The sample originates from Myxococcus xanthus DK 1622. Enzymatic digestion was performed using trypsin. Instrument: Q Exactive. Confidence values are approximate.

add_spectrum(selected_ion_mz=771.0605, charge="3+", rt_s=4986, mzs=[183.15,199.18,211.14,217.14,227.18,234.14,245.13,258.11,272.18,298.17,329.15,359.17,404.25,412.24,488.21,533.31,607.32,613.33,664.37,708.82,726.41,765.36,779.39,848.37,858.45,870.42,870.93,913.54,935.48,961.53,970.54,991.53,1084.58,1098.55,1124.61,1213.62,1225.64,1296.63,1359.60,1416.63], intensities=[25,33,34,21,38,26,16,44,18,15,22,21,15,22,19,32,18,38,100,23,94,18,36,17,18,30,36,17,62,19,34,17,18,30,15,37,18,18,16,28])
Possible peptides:
#1 VDRLELPFNEYGVDPYGISK, 0.99
Mods: none
Calculated mass: 2310.1532 Da
Explained intensity: 58%
Neutral mass: 2310.160 Da
Order taken from the database: V1-E5, G12-V13, P15-Y16, G17-I18, S19-K20
What each peak is:
183.15 → internal LP-CO
211.14 → internal LP
217.14 → internal PF-CO
234.14 → y2
245.13 → internal PF
359.17 → internal PFN
404.25 → y4
412.24 → b7++
488.21 → internal PFNE
607.32 → b10++
613.33 → b5
664.37 → y6
726.41 → b6
779.39 → y7
935.48 → y9
970.54 → b8
1084.58 → b9
1098.55 → y10
1213.62 → b10